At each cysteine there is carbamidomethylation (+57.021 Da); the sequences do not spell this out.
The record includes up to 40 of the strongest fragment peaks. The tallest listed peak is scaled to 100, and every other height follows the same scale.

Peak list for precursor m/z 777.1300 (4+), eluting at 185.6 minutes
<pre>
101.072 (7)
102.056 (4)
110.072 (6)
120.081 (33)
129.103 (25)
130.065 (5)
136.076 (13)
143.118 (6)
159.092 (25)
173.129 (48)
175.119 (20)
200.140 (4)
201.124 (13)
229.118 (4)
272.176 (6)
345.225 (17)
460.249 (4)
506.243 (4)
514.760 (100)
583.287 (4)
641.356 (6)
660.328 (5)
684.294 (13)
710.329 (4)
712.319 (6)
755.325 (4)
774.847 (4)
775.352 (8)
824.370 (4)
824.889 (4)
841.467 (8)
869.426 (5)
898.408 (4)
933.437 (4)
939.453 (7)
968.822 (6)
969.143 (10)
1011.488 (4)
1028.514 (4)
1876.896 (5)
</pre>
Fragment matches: y_1 +R (175.119), y_3 +AV (345.225), y_4 +D (460.249), y_6 +AE (660.328), y_7 +D (775.352), y_9 +PR (1028.514), y_9^2+ (514.760), y_12^2+ +FED (710.329), y_13^2+ +E (774.847), y_16^2+ +AFV (933.437), b_2 +TV (201.124), b_7 (841.467), y_9-17 (1011.488), y_9-17^2+ (506.243), a_2 (173.129), int VE (229.118), int PRDAED (684.294), immonium E (102.056), immonium F (120.081), immonium W (159.092)
What it could be:
- TVWIARNPPGFAFVEFEDPRDAEDAVR selected as M+1: weak, 55%
- TVWIARN(deam)PPGFAFVEFEDPRDAEDAVR: very weak, 30%
A deamidated peptide is hard to tell from a heavier isotope of the unmodified one.
Measured neutral mass: 3104.491 Da (M+1 peak)

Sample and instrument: The sample was taken from Homo sapiens. Sample conditions: material: peripheral blood mononuclear cells; treatment: inflammatory stimulation; extract: nuclear proteins; method: Q Exactive LC-MS/MS. The proteins were cleaved with trypsin. Frag. method: HCD.